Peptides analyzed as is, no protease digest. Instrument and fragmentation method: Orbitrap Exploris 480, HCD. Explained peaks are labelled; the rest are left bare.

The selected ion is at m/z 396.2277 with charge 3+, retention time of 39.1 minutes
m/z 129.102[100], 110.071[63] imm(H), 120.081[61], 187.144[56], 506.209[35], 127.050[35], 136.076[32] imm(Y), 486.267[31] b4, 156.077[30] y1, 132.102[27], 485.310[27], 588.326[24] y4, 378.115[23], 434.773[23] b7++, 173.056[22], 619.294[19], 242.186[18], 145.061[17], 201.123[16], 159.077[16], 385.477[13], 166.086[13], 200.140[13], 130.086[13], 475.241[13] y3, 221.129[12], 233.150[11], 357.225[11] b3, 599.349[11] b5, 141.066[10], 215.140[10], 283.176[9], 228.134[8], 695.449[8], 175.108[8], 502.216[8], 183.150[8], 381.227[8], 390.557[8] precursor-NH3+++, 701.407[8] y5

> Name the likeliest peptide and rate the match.
RLSELLRYH (confidence 0.99)

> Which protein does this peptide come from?
Heat shock protein HSP 90-beta (HSP90AB1, P08238, Homo sapiens), residues 450 to 458.

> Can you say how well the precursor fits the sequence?
Theoretical m/z 396.2279; mass error -0.5 ppm.

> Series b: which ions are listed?
b3, b4, b5 and b7.

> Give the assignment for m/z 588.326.
m/z 588.326 is due to y4, that is, the last 4 residues (LRYH), charge 1+.